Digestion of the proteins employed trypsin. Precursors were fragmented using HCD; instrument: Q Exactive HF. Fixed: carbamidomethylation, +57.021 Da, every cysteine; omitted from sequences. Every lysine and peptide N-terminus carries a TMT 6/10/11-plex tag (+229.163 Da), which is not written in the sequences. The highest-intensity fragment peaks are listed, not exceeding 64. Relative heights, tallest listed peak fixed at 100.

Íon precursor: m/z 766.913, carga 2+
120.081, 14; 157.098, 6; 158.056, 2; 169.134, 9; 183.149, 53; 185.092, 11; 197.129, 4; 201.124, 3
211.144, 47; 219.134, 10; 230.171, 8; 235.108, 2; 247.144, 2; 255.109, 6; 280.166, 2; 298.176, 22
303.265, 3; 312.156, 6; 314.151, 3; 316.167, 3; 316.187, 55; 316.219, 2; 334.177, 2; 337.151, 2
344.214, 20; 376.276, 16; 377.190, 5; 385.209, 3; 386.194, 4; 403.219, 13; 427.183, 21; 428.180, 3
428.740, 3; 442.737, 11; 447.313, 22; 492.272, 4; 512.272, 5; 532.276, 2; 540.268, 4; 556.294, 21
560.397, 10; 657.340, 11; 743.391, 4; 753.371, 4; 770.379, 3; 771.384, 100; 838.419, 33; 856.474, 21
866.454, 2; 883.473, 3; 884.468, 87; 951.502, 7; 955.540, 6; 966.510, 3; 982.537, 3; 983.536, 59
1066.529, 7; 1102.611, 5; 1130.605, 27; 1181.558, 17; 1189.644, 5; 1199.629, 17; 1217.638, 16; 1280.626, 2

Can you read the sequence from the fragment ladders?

Charge 2+ and m/z 766.913 put the neutral mass of the precursor at 1531.811 Da.

y ladder as read from the C-terminus, with water plus a proton (19.018) as the base:
y2 219.134: +200.116 = a gap, perhaps L/I + S, or T + V
y3 316.187: +97.053 = P
y4 403.219: +87.032 = S
Taking the last y ion from MH+ leaves 1129.60 = residues left unassigned

b ladder, read from the N-terminal end, beginning with a proton (1.007):
b1 344.214: +343.207 = N with the terminal +229.16
b3 556.294: +212.080 = a gap, perhaps D + P
b4 657.340: +101.046 = T
b5 771.384: +114.044 = N
b6 884.468: +113.084 = L/I
b7 983.536: +99.068 = V
b8 1130.605: +147.069 = F
b9 1217.638: +87.033 = S
Last b ion to MH+ minus water: 297.17 = residues left unassigned

The steps fix N(212.080 Da)TNLVFSP(200.116 Da), where a mass stands for residues that they leave open. Each L may be isoleucine.

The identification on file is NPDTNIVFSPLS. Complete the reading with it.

The gap of 212.080 is PD, calculated 212.080.
The gap of 200.116 is LS, calculated 200.116.
Its calculated mass is 1531.809 Da, and the precursor gives 1531.811.

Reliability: 99%
Labelled peaks: 219.134 (y2); 316.187 (y3); 403.219 (y4); 344.214 (b1); 556.294 (b3); 657.340 (b4); 771.384 (b5); 884.468 (b6); 983.536 (b7); 1130.605 (b8); 1217.638 (b9); 201.124 (y2-H2O); 298.176 (y3-H2O); 385.209 (y4-H2O); 532.276 (y5-H2O); 753.371 (b5-H2O); 866.454 (b6-H2O); 966.510 (b7-NH3); 1199.629 (b9-H2O); 316.219 (a1); 743.391 (a5); 856.474 (a6); 955.540 (a7); 1102.611 (a8); 1189.644 (a9); 157.098 (internal SP-CO); 183.149 (internal PL-CO); 185.092 (internal SP); 211.144 (internal PL); 235.108 (internal FS); 247.144 (internal VF); 316.167 (internal VFS-H2O); 334.177 (internal VFS); 428.180 (internal PDTN); 120.081 (immonium F); 230.171 (whole tag)